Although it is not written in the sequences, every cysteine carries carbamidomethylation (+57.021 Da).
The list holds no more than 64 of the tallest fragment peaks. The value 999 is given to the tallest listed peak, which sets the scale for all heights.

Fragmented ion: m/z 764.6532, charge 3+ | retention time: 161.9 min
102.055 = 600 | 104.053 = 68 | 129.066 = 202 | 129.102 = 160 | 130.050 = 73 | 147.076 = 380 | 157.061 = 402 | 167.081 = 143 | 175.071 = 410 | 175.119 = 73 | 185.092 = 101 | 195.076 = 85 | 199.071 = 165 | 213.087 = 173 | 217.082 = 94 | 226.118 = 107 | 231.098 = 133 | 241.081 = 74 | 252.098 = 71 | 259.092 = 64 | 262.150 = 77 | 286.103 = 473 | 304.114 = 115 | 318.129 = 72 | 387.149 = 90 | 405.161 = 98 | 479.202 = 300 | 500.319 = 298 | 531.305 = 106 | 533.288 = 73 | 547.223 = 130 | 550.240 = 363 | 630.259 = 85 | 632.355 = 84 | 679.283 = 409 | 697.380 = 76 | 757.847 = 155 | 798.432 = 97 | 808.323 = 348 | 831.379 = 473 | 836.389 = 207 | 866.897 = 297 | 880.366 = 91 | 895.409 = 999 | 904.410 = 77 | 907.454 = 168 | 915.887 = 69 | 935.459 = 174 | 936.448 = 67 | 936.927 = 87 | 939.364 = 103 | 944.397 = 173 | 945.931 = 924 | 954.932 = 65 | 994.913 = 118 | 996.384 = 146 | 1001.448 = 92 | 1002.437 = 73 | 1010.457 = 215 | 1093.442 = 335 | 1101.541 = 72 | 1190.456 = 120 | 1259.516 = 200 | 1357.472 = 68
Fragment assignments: 175.119 y1+ +R | 262.150 y2+ +S | 479.202 y4+ +GC | 550.240 y5+ +A | 679.283 y6+ +E | 808.323 y7+ +E | 939.364 y8+ +M | 996.384 y9+ +G | 1093.442 y10+ +P | 547.223 y10++ | 880.366 y15++ | 915.887 y16++ +A | 944.397 y17++ +G | 994.913 y18++ +T | 175.071 b2+ +SS | 304.114 b3+ +E | 405.161 b4+ +T | 836.389 b8+ | 935.459 b9+ +V | 231.098 y4-H2O++ | 1259.516 y12-H3PO4+ | 630.259 y12-H3PO4++ | 757.847 y14-H3PO4++ | 831.379 y15-H3PO4++ | 866.897 y16-H3PO4++ | 895.409 y17-H3PO4++ | 945.931 y18-H3PO4++ | 1010.457 y19-H3PO4++ | 157.061 b2-H2O+ | 286.103 b3-H2O+ | 387.149 b4-H2O+ | 1101.541 b11-H3PO4+ | 147.076 a2+ | 129.066 int(GA) | 199.071 int(SE-H2O) | 217.082 int(SE) | 241.081 int(EE-H2O) | 259.092 int(EE) | 318.129 int(SET) | 102.055 immonium E | 104.053 immonium M
Putative IDs:
  SSETGAFRVPS(ph)PGMEEAGCSR (99%)
Modifications: phosphorylation on S11; Elemental formula: C89H143N28O37PS2; Calculated monoisotopic mass: 2290.9348 Da; Error: +1.3 ppm; Intensity explained: 80%; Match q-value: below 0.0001; Source protein: BRCA1-A complex subunit RAP80 (UIMC1, Q96RL1); Location: 643-663; Observed mass: 2290.938 Da; Stretches of unproven order: F7-R8, P10-S11, G18-C19

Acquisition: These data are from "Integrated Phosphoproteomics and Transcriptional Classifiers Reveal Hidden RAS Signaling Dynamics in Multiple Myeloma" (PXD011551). This one is from Homo sapiens. The sample: health: multiple myeloma; strain: AMO-1; extract: phosphopeptide enrichment (Fe3+-IMAC). The digesting enzyme was trypsin. Acquisition: HCD on Q Exactive Plus.